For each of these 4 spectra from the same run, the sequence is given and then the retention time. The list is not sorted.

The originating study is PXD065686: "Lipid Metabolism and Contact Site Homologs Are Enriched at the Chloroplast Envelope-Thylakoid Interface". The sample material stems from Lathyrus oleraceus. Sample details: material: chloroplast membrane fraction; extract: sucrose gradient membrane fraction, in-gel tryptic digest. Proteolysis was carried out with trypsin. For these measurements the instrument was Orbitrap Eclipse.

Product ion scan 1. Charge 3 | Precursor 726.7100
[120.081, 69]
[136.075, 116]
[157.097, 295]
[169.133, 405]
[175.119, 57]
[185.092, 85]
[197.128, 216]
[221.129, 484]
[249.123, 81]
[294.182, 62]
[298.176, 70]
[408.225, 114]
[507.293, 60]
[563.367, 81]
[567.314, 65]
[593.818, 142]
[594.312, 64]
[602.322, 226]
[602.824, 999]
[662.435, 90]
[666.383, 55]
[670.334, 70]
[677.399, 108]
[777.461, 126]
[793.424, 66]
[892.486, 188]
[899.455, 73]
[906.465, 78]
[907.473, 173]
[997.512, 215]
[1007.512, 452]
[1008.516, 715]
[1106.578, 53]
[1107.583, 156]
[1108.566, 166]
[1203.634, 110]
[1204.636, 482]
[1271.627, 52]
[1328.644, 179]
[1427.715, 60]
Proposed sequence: SPPVLQEVGYTDN(+0.98)DVFIKR
Estimated confidence: 99%
Other possibilities: -
Fragment assignments: 175.119 -> y1, 563.367 -> y4, 662.435 -> y5, 777.461 -> y6, 892.486 -> y7, 1007.512 -> y8, 1108.566 -> y9, 1271.627 -> y10, 1328.644 -> y11, 1427.715 -> y12, 899.455 -> y15++, 997.512 -> y17++, 185.092 -> b2, 157.097 -> a2, 294.182 -> int. PPV, 567.314 -> int. PVLQE, 666.383 -> int. PVLQEV, 120.081 -> Imm-F, 136.075 -> Imm-Y
Recorded at 77.8 min

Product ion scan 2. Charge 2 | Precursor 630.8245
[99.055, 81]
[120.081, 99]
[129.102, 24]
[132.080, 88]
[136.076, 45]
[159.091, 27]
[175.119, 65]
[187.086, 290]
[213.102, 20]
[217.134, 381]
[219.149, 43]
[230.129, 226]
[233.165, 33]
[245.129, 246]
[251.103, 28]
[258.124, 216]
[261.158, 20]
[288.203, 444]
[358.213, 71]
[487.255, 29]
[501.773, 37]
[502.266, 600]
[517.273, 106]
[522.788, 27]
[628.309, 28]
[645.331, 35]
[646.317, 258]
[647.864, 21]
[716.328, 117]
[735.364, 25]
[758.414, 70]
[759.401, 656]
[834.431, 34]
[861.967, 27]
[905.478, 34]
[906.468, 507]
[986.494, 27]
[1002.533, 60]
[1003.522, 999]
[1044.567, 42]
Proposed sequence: AWPFLQ(+0.98)NDLR
Estimated confidence: 98%
Other possibilities: -
Fragment assignments: 175.119 -> y1, 288.203 -> y2, 517.273 -> y4, 646.317 -> y5, 759.401 -> y6, 906.468 -> y7, 1003.522 -> y8, 502.266 -> y8++, 258.124 -> b2, 628.309 -> y5-H2O, 986.494 -> y8-NH3, 230.129 -> a2, 217.134 -> int. PF-CO, 233.165 -> int. FL-CO, 245.129 -> int. PF, 261.158 -> int. FL, 358.213 -> int. PFL, 487.255 -> int. PFLQ(+0.98), 716.328 -> int. PFLQ(+0.98)ND, 120.081 -> Imm-F, 159.091 -> Imm-W
Recorded at 86.4 min

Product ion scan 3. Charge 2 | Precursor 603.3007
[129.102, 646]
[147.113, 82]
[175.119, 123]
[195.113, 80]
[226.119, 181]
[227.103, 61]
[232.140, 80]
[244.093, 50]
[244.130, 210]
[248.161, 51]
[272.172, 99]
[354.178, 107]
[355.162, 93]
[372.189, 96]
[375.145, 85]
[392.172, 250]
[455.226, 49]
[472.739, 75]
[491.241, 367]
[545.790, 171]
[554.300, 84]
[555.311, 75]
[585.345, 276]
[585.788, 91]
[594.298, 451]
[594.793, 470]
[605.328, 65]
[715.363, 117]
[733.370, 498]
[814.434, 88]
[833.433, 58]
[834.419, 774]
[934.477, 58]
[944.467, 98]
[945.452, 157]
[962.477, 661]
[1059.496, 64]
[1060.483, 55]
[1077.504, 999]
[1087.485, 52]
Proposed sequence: KDQTQ(+0.98)IVC(+57.02)GR
Estimated confidence: 95%
Other possibilities: -
Fragment assignments: 175.119 -> y1, 232.140 -> y2, 392.172 -> y3, 491.241 -> y4, 733.370 -> y6, 834.419 -> y7, 962.477 -> y8, 1077.504 -> y9, 244.130 -> b2, 372.189 -> b3, 715.363 -> b6, 814.434 -> b7, 375.145 -> y3-NH3, 944.467 -> y8-H2O, 945.452 -> y8-NH3, 472.739 -> y8-H2O++, 1059.496 -> y9-H2O, 1060.483 -> y9-NH3, 226.119 -> b2-H2O, 227.103 -> b2-NH3, 354.178 -> b3-H2O, 355.162 -> b3-NH3, 455.226 -> b4-H2O, 594.298 -> parent-H2O++, 594.793 -> parent-NH3++, 244.093 -> int. DQ
Recorded at 14.9 min

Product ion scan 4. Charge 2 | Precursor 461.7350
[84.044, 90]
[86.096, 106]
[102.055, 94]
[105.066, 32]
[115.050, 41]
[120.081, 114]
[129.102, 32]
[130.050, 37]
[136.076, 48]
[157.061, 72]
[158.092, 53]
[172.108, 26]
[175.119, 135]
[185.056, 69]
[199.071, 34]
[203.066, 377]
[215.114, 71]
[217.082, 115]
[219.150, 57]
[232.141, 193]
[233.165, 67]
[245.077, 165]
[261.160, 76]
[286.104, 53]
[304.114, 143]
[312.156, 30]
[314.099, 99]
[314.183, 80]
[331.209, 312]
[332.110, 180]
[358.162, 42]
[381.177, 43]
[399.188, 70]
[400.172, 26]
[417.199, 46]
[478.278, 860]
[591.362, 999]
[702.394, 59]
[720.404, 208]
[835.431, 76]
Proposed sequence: SN(+0.98)ELFVGR
Estimated confidence: 99%
Other possibilities: -
Fragment assignments: 175.119 -> y1, 232.141 -> y2, 331.209 -> y3, 478.278 -> y4, 591.362 -> y5, 720.404 -> y6, 835.431 -> y7, 203.066 -> b2, 332.110 -> b3, 158.092 -> y1-NH3, 215.114 -> y2-NH3, 314.183 -> y3-NH3, 702.394 -> y6-H2O, 185.056 -> b2-H2O, 314.099 -> b3-H2O, 304.114 -> a3, 217.082 -> int. N(+0.98)E-CO, 233.165 -> int. LF-CO, 245.077 -> int. N(+0.98)E, 261.160 -> int. LF, 358.162 -> int. N(+0.98)EL, 84.044 -> Imm-E-H2O, 86.096 -> Imm-L/I, 102.055 -> Imm-E, 120.081 -> Imm-F
Recorded at 42.9 min